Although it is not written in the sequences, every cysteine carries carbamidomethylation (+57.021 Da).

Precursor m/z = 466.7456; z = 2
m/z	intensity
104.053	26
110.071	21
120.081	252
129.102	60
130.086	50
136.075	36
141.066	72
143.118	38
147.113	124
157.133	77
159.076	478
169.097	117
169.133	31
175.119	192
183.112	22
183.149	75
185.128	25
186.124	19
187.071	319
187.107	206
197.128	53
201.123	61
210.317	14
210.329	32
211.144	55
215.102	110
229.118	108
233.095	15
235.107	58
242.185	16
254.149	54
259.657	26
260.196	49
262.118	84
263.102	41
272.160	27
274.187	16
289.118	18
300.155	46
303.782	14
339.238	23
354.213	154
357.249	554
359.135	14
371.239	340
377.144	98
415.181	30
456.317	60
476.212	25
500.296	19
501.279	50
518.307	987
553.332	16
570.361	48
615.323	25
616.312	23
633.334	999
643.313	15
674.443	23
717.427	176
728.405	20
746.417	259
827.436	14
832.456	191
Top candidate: DAIDFPVR (near certain)
Modified residues: none; Mass error: +0.3 ppm; Cleavages seen: 6 of 7; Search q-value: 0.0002; Precursor neutral mass: 931.477 Da
Matched peaks:
633.334,y5
518.307,y4
159.076,a2
371.239,y3
187.071,b2
746.417,y6
120.081,imm(F)
175.119,y1
354.213,y3-NH3
229.118,int. ID
157.133,int. AI-CO
201.123,int. ID-CO
235.107,int. DF-CO
197.128,int. PV
501.279,y4-NH3
300.155,b3
263.102,int. DF
169.133,int. PV-CO
415.181,b4
272.160,a3
259.657,y4++
615.323,y5-H2O
185.128,int. AI
616.312,y5-NH3
728.405,y6-H2O
500.296,y4-H2O
274.187,y2
Likely interfering peptide: VDFNVPLK/2 at m/z 466.27, with y1 147.113, b2 215.102, y2 260.196, y3 357.249, y4 456.317, b4 476.212, y5 570.361, y6 717.427, y7 832.456

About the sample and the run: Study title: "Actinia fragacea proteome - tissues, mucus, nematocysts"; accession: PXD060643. The sample was taken from Actinia fragacea. Proteolysis was carried out with trypsin. The instrument was Q Exactive HF.